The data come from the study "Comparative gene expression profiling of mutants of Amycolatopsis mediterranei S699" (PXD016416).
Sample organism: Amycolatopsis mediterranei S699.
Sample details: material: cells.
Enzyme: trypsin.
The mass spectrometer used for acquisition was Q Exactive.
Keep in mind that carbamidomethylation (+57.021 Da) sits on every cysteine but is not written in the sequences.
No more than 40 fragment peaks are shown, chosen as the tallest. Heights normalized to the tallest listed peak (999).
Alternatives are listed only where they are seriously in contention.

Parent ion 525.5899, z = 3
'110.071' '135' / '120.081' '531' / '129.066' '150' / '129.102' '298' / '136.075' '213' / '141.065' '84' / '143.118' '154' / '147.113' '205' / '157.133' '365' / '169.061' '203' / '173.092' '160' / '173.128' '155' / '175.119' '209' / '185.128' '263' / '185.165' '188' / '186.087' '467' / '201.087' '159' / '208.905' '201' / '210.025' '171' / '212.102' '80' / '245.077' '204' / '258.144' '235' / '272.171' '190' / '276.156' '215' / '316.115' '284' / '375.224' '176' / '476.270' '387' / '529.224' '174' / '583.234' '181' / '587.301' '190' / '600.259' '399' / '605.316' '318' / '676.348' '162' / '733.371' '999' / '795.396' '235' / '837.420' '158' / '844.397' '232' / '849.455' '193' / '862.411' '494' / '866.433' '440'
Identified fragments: 147.113 -> y1+ +K; 276.156 -> y2+ +E; 375.224 -> y3+ +V; 476.270 -> y4+ +T; 605.316 -> y5+ +E; 676.348 -> y6+ +A; 733.371 -> y7+ +G; 862.411 -> y8+ +E; 186.087 -> b2+ +AN; 529.224 -> b5+ +VDE; 600.259 -> b6+ +A; 129.102 -> y1-H2O+; 258.144 -> y2-H2O+; 587.301 -> y5-H2O+; 844.397 -> y8-H2O+; 169.061 -> b2-NH3+; 583.234 -> b6-NH3+; 129.066 -> int(GA); 157.133 -> int(AL-CO); 173.092 -> int(EA-CO); 185.128 -> int(AL); 201.087 -> int(EA); 245.077 -> int(DE); 316.115 -> int(DEA)
Suggested sequence: ANVDEALEGAETVEK
Certainty: high, 99%
Calculated monoisotopic mass: 1573.7471 Da | Mass error: +0.5 ppm | Backbone bonds with an ion: 11 of 14 | Neutral mass: 1573.748 Da